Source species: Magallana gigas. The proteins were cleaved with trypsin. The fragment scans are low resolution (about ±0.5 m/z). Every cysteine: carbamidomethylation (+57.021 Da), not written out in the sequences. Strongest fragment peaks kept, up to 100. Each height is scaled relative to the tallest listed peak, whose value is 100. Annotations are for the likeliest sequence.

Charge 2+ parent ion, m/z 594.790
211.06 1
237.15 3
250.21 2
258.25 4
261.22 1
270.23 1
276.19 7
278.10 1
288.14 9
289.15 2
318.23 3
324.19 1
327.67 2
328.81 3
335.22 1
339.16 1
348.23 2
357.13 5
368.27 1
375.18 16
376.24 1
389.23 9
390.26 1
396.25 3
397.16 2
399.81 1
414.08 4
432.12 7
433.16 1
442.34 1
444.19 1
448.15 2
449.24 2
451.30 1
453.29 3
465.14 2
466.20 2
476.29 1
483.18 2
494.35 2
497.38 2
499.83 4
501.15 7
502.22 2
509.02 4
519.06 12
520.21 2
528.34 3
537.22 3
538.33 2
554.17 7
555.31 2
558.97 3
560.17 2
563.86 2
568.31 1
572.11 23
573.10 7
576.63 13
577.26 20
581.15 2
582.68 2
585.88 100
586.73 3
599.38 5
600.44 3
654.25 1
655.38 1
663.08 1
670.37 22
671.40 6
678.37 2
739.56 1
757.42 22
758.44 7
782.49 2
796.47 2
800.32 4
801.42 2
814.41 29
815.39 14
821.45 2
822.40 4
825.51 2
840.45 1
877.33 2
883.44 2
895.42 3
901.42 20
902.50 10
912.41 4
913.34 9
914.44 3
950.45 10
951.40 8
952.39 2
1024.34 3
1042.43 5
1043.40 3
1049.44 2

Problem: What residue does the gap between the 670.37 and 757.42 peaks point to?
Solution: A difference of 87.05 is observed; it matches serine (S), residue mass 87.03.

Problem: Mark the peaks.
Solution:
  276.19 y2
  389.23 y3
  599.38 y5
  670.37 y6
  757.42 y7
  814.41 y8
  901.42 y9
  288.14 b3
  375.18 b4
  432.12 b5
  519.06 b6
  800.32 b9
  913.34 b10
  1042.43 b11
  357.13 b4-18
  414.08 b5-18
  501.15 b6-18
  572.11 b7-18
  895.42 b10-18
  1024.34 b11-18
  585.88 parent-18(2+)
  376.24 b4 13C
  390.26 y3 13C
  433.16 b5 13C
  520.21 b6 13C
  573.10 b7-18 13C
  600.44 y5 13C
  671.40 y6 13C
  758.44 y7 13C
  801.42 b9 13C
  815.39 y8 13C
  902.50 y9 13C
  914.44 b10 13C
  1043.40 b11 13C

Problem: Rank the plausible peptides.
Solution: DGDSGSAPLLEK (0.99)

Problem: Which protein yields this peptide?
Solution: Fibropellin-1 (A0A8W8JHD7), residues 391 to 402; number of other genes with the same peptide: 2.

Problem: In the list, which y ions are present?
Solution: y2, y3, y5, y6, y7, y8 and y9.

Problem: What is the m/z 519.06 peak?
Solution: Ion: b6. m/z: 519.06. Corresponds to the first 6 residues (DGDSGS), charge 1+.

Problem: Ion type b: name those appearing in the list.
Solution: b3, b4, b5, b6, b9, b10 and b11.